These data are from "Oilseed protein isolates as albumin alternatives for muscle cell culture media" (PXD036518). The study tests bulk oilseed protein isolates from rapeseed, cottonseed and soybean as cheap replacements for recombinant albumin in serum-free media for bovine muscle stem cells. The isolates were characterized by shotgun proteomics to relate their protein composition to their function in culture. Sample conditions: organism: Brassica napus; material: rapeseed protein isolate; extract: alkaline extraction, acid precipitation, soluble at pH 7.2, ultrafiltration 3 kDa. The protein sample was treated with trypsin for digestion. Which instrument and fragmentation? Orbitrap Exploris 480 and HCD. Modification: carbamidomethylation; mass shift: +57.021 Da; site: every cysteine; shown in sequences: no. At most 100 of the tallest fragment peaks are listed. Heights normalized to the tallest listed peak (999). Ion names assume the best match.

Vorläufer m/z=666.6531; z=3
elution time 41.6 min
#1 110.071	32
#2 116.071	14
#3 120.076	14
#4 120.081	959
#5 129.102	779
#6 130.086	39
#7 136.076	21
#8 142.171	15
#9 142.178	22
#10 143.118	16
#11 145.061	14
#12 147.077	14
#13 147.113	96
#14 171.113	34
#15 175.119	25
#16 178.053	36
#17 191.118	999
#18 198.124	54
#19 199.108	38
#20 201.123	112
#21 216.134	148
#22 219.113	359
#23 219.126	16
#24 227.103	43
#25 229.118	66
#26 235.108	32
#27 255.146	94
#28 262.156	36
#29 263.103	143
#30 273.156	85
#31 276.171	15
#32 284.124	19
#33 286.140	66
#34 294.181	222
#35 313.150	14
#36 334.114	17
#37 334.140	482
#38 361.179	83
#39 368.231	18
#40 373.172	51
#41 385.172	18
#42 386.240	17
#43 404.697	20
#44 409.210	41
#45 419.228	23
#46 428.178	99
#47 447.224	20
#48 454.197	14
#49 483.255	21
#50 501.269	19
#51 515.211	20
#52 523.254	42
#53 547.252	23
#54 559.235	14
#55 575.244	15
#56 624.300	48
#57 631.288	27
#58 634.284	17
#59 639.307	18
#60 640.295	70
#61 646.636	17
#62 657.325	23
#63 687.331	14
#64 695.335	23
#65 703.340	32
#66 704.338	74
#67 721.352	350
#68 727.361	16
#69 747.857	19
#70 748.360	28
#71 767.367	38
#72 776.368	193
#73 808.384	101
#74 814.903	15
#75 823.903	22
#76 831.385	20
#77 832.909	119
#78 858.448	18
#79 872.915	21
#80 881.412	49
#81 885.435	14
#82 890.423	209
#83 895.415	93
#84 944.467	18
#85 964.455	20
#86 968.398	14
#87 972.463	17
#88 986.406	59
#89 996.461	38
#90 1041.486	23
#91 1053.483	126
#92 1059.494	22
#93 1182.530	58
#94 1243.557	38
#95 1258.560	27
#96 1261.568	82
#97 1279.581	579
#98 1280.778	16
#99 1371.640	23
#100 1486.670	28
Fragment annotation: 147.113 (y1 +K), 294.181 (y2 +F), 409.210 (y3 +D), 523.254 (y4 +N), 624.300 (y5 +T), 721.352 (y6 +P), 361.179 (y6²⁺), 808.384 (y7 +S), 404.697 (y7²⁺), 895.415 (y8 +S), 996.461 (y9 +T), 1053.483 (y10 +G), 1182.530 (y11 +E), 1279.581 (y12 +P), 640.295 (y12²⁺), 704.338 (y13²⁺ +K), 747.857 (y14²⁺ +S), 776.368 (y15²⁺ +G), 832.909 (y16²⁺ +L), 890.423 (y17²⁺ +D), 219.113 (b2 +AF), 334.140 (b3 +D), 447.224 (b4 +L), 639.307 (b13²⁺), 129.102 (y1-H2O), 130.086 (y1-NH3), 276.171 (y2-H2O), 703.340 (y6-H2O), 1261.568 (y12-H2O), 631.288 (y12-H2O²⁺), 695.335 (y13-H2O²⁺), 767.367 (y15-H2O²⁺), 823.903 (y16-H2O²⁺), 881.412 (y17-H2O²⁺), 191.118 (a2), 419.228 (a4), 143.118 (internal-LG-CO), 145.061 (internal-GS), 171.113 (internal-LG), 198.124 (internal-SK-H2O), 199.108 (internal-PT), 201.123 (internal-DL-CO), 216.134 (internal-SK), 227.103 (internal-PE), 229.118 (internal-DL), 235.108 (internal-FD-CO), 255.146 (internal-GSK-H2O), 263.103 (internal-FD), 273.156 (internal-GSK), 284.124 (internal-PEG), 286.140 (internal-DLG), 313.150 (internal-PTN), 373.172 (internal-DLGS), 385.172 (internal-PEGT), 386.240 (internal-LGSK), 428.178 (internal-PTND), 559.235 (internal-PEGTSS), 575.244 (internal-PTNDF), 120.081 (imm F), 748.360 (y14²⁺ 13C)
Proposed peptide: AFDLGSKPEGTSSPTNDFK
How sure: 0.99
Alternatives: none close
Mods: none
Elemental formula: C87H132N22O32
Calculated monoisotopic mass: 1996.9378 Da
Mass error: -0.2 ppm
Share of listed intensity explained: 90%
Bond coverage: 17 of 18
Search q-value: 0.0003
Neutral mass: 1996.937 Da